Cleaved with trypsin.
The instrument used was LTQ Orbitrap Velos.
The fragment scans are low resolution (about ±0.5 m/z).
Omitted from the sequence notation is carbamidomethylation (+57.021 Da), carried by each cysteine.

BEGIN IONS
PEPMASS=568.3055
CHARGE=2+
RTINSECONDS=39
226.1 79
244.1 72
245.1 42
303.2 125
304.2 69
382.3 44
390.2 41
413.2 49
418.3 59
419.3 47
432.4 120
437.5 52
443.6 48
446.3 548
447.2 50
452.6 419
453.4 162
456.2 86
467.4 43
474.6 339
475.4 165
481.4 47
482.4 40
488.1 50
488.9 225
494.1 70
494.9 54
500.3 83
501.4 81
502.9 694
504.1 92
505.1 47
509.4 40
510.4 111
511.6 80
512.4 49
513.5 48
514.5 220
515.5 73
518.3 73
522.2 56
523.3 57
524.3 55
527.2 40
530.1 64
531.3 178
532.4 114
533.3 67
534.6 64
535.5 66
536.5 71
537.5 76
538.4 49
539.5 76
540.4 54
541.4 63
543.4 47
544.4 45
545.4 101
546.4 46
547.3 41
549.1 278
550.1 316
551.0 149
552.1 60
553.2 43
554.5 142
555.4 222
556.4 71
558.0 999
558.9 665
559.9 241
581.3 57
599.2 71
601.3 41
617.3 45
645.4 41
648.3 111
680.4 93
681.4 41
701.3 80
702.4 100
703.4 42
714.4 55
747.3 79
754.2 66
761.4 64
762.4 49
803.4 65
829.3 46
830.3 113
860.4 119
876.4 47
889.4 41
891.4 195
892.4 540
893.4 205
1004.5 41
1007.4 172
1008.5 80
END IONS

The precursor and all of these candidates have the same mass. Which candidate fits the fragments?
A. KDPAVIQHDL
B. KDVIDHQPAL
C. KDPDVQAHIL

Candidate C. Matched b and y fragment ions: 10 for A, 11 for B and 16 for C.

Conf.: 99%
Annotated peaks: y3 382.3, y4 453.4, y5 581.3, y6 680.4, y8 892.4, y9 1007.4, b2 244.1, b4 456.2, b5 555.4, b7 754.2, b8 891.4, b8^2 446.3, b9 1004.5, b9^2 502.9, b2-18 226.1, b5 M+1 556.4, y6 M+1 681.4, y8 M+1 893.4, y9 M+1 1008.5